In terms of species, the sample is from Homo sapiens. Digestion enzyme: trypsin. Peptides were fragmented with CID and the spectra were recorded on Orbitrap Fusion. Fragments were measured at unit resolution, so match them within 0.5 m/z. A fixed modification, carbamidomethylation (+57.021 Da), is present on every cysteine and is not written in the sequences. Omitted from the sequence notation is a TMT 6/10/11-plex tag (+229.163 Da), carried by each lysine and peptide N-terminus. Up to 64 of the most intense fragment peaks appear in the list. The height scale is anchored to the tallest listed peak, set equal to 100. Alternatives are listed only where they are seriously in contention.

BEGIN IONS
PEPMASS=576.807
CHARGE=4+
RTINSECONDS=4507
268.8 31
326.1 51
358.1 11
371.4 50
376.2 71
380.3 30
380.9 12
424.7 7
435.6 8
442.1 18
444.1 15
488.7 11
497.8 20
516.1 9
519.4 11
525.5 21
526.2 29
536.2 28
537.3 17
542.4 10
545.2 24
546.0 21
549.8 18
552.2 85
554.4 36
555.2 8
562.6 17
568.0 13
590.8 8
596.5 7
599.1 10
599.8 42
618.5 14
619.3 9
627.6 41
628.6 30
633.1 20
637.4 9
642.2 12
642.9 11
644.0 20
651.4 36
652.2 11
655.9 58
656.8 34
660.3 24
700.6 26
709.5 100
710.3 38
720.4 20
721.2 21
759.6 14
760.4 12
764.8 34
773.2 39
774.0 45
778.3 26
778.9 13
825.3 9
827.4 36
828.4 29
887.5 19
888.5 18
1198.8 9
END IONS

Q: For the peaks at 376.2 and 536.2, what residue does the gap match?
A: The interval measures 160.0 and matches cysteine (C) with carbamidomethylation, residue mass 160.0.

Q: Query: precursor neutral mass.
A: By the relation M = (m/z − 1.00728) × 4, M is 2303.199 Da.

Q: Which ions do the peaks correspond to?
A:
- y1 +K, 376.2
- y2 +C, 536.2
- y2^2+, 268.8
- y3 +D, 651.4
- y3^2+, 326.1
- y6^2+ +EDV, 497.8
- y7^2+ +L, 554.4
- y8^2+ +F, 627.6
- y9^2+ +Y, 709.5
- y10^2+ +Q, 773.2
- b4, 660.3
- b5 +V, 759.6
- b6 +Q, 887.5
- b7^2+ +Y, 526.2
- b8^2+ +F, 599.8
- b9^2+ +L, 655.9
- b10^2+ +E, 720.4
- b11^2+ +D, 778.3
- b12^2+ +V, 827.4
- y1-18, 358.1
- a3 or y7-18^2+, 545.2

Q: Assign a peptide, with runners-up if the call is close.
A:
  VLMSVQYFLEDVDCK 99%

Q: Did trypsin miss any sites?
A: It has none.

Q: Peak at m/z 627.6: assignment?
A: The peak at m/z 627.6 belongs to y8^2+, i.e. the last 8 residues (FLEDVDCK), charge 2+.

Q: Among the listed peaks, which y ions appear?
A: y1, y2, y3, y6, y7, y8, y9 and y10.

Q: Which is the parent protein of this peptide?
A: Protein kinase C delta type (PRKCD, Q05655), residues 114 to 128.